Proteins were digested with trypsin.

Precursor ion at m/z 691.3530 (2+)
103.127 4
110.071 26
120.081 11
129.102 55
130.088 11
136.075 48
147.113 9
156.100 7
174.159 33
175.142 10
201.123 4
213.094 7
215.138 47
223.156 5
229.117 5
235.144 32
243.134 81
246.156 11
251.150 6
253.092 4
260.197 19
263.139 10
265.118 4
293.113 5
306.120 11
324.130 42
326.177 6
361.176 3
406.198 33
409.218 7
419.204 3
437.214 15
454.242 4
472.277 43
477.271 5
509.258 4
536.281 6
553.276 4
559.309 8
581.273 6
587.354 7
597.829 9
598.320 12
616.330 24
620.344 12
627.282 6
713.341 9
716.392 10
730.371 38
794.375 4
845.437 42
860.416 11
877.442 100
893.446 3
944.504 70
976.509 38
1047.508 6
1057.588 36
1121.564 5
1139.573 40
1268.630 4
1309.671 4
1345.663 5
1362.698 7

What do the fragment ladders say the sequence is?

For precursor m/z 691.3530 and charge 2+: neutral mass 1380.691 Da.

y series, read from the C-terminus, beginning at water plus a proton (19.018):
y1 147.113: +128.095 = K
y2 260.197: +113.084 = L/I
y4 472.277: +212.080 = a gap consistent with D + P
y5 559.309: +87.032 = S
y6 616.330: +57.021 = G
y7 730.371: +114.041 = N
y8 877.442: +147.071 = F
y9 976.509: +99.067 = V
y10 1139.573: +163.064 = Y
From the last y ion to the whole peptide (MH+): 242.13 = a gap consistent with E + L/I, or K + N

The b ladder begins at 1.007 (a proton) and is read from the N-terminus:
b2 243.134: +242.127 = a gap consistent with E + L/I, or K + N
b3 406.198: +163.064 = Y

What the steps support is (242.127 Da)YVFNGS(212.080 Da)LK; they leave the rest open. Read L as L or I.

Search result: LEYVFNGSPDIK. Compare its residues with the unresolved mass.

Gap 242.127 -> LE (242.127)
Gap 212.080 -> PD (212.080)
The peptide's calculated mass is 1380.693 Da.

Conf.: 99%
Interpreted peaks:
ion	m/z
y1	147.113
y2	260.197
y4	472.277
y5	559.309
y6	616.330
y7	730.371
y8	877.442
y9	976.509
y10	1139.573
b2	243.134
b3	406.198
y1-H2O	129.102
y1-NH3	130.088
y6-H2O	598.320
y7-NH3	713.341
y8-NH3	860.416
y10-H2O	1121.564
a2	215.138
int(DI-CO)	201.123
int(DI)	229.117
int(YV-CO)	235.144
int(YV)	263.139
int(EY-CO)	265.118
int(EY)	293.113
imm F	120.081
imm Y	136.075